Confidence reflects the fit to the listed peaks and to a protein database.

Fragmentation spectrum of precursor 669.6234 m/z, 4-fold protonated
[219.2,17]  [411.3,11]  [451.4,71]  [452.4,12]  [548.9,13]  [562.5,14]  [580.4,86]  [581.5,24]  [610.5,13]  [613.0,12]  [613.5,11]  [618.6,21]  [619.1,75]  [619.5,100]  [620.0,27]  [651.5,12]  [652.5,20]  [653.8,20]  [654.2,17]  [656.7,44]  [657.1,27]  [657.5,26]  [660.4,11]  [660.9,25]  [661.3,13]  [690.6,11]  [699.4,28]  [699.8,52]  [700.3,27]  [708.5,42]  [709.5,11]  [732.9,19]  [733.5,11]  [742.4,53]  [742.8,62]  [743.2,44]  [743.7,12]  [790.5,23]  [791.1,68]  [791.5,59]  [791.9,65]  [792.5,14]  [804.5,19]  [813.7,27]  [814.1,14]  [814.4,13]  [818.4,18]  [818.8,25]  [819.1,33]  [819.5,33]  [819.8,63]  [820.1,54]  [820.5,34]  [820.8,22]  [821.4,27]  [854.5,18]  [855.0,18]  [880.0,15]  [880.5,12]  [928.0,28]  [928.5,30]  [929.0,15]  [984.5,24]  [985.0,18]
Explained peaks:
y1: 451.4
y2: 580.4
y3: 708.5
y4++: 411.3
y9++: 880.0
b3: 618.6
b5: 804.5
b8++: 732.9
b9++: 790.5
b10++: 854.5
b12++: 984.5
y2-H2O: 562.5
y8+++ or y6++: 548.9
y1 isotope: 452.4
y2 isotope: 581.5
y3 isotope: 709.5
Assignment: (itraq8)-AELEGLDK(itraq8)DQM(ox)LQEK(itraq8)
How sure: almost certain
Calculated monoisotopic mass: 2674.4616 Da; Error: +1.1 ppm; Intensity explained: 22%; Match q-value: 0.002; Protein: Myocardin-related transcription factor A (Mrtfa, Q8K4J6)

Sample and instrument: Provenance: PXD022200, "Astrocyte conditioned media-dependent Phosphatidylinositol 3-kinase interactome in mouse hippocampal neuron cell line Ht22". The specimen is from Mus musculus. Light formalin crosslinking, p85 PI3K immunoprecipitation, urea denaturation, TCEP/4-vinylpyridine, trypsin digest, iTRAQ 8plex, pooled; C18 pH 2 cleanup plus high-pH RP fractions; 260-min nano-LC C18, Orbitrap Fusion SPS-MS3 reporter quantification. Recorded for this sample: strain: Ht22; material: cells; extract: PI3K p85 immunoprecipitate; mixed channels: astrocyte conditioned media x3, cell-free media x3, blocking-peptide negative control. The protease used was trypsin. MS/MS on Orbitrap Fusion, fragmentation by CID. MS2 resolution: low (0.5 m/z tolerance).